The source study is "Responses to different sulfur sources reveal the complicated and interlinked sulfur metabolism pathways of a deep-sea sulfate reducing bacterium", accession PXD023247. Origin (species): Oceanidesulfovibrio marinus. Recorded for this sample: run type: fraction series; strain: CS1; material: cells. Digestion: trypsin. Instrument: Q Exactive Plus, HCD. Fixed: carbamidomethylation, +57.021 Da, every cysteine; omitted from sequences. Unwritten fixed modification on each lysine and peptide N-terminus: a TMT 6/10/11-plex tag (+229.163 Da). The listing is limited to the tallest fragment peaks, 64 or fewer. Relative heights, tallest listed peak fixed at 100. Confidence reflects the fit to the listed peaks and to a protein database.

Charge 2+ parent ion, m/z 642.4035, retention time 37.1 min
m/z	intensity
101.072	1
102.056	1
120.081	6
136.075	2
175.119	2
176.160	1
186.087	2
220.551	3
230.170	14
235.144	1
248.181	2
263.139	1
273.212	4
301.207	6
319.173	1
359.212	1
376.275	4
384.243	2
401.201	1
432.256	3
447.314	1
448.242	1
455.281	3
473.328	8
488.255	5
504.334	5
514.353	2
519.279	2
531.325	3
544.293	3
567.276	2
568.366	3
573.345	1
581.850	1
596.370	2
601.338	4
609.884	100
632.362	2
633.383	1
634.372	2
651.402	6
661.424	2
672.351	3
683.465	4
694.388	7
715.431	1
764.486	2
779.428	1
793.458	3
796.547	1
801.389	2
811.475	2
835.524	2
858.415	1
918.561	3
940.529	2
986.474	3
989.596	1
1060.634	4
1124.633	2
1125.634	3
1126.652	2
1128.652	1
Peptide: EELPLPK
P(correct): 0.90
PTMs: only the fixed ones
Elemental formula: C54[13C]8H104N10[15N]2O16
Mass error: +1.7 ppm
Matched intensity: 17%
Bonds covered: 5 of 6
Assigned peaks:
101.072	1	?
102.056	1	E immonium
120.081	6	?
136.075	2	?
175.119	2	?
176.160	1	?
186.087	2	?
220.551	3	?
230.170	14	cleaved tag
235.144	1	?
248.181	2	?
263.139	1	?
273.212	4	?
301.207	6	?
319.173	1	?
359.212	1	b1
376.275	4	y1
384.243	2	?
401.201	1	?
432.256	3	?
447.314	1	?
448.242	1	?
455.281	3	?
473.328	8	y2
488.255	5	b2
504.334	5	?
514.353	2	?
519.279	2	?
531.325	3	?
544.293	3	?
567.276	2	?
568.366	3	?
573.345	1	a3
581.850	1	?
596.370	2	?
601.338	4	b3
609.884	100	?
632.362	2	?
633.383	1	?
634.372	2	?
651.402	6	?
661.424	2	?
672.351	3	?
683.465	4	y4
694.388	7	?
715.431	1	?
764.486	2	?
779.428	1	?
793.458	3	b5-H2O
796.547	1	y5
801.389	2	?
811.475	2	b5
835.524	2	?
858.415	1	?
918.561	3	?
940.529	2	?
986.474	3	?
989.596	1	?
1060.634	4	?
1124.633	2	?
1125.634	3	?
1126.652	2	?
1128.652	1	?
Likely also present: AM[+15.9949]AIFGAK [z=2] - y2 447.314, b2 448.242, y3 504.334, b3 519.279, b4 632.362, y4 651.402, y5 764.486, b5 779.428, y6 835.524